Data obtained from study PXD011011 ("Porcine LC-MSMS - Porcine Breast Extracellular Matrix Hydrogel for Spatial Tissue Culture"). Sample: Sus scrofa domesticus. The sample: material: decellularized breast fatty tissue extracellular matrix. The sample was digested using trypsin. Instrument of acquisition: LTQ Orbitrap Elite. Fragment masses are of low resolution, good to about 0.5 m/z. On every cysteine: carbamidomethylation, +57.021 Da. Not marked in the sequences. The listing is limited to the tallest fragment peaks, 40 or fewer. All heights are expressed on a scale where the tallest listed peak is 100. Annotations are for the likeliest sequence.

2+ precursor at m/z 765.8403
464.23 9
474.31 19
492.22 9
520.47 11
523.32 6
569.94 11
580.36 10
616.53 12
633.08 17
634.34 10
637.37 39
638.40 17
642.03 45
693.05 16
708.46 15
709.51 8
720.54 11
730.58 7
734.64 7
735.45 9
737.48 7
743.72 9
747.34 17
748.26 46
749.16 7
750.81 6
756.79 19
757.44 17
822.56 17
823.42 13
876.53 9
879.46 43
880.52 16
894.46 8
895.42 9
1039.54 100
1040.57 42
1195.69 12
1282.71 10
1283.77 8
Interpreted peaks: y5 at 523.32; y6 at 580.36; y7 at 637.37; y8 at 708.46; y10 at 822.56; y11 at 879.46; y12 at 1039.54; y12^2 at 520.47; y13^2 at 569.94; y14 at 1195.69; y15 at 1282.71; y15^2 at 642.03; b5 at 492.22; b10 at 894.46; b5-H2O at 474.31; b6-H2O at 634.34; b10-H2O at 876.53; p-H2O^2 at 756.79; y7 13C at 638.40; y11 13C at 880.52; y12 13C at 1040.57; y15 13C at 1283.77
Proposed peptide: FTSGVCGGGAGGGFGSR (very strong)
Modified residues: only the fixed ones; Molecular formula: C63H95N21O22S; Error: -1.4 ppm; Intensity explained: 68%; Bond coverage: 10 of 16; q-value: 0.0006; Neutral mass: 1529.666 Da